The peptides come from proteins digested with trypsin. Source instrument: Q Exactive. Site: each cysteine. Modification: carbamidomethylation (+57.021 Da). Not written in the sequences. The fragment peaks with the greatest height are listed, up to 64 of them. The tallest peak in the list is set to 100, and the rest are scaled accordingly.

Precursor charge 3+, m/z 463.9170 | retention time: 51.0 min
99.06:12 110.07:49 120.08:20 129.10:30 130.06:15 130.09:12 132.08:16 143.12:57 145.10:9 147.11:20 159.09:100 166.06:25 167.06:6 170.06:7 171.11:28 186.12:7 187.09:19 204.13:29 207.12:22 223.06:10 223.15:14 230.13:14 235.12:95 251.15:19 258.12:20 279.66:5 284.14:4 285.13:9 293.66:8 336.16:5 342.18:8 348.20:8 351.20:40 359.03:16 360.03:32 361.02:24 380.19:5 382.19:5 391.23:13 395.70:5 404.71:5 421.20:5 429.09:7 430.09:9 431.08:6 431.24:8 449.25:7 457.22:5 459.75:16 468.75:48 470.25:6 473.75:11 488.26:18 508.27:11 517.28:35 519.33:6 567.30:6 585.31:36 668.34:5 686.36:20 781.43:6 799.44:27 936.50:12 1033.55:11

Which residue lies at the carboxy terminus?
The residue is lysine (K).

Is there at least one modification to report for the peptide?
No, nothing to report.

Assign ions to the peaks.
y1+ = 147.11, y2+ = 204.13, y3+ = 351.20, y4+ = 488.26, y5+ = 585.31, y6+ = 686.36, y7+ = 799.44, y8+ = 936.50, y8++ = 468.75, y9+ = 1033.55, y9++ = 517.28, b2+ = 171.11, y1-H2O+ = 129.10, y1-NH3+ = 130.09, y2-H2O+ = 186.12, y4-H2O+ = 470.25, y6-H2O+ = 668.34, y7-H2O+ = 781.43, y8-H2O++ = 459.75, y9-H2O++ = 508.27, a2+ = 143.12, internal PH-CO = 207.12, internal HL-CO = 223.15, internal AW-CO = 230.13, internal PH = 235.12, internal HL = 251.15, internal AW = 258.12, internal WP = 284.14, internal HF = 285.13, internal TPH = 336.16, internal PHL = 348.20, internal PHF = 382.19, internal WPH = 421.20, internal PHLT = 449.25, imm(H) = 110.07, imm(F) = 120.08, imm(W) = 159.09

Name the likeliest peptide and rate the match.
VAWPHLTPHFGK - 99%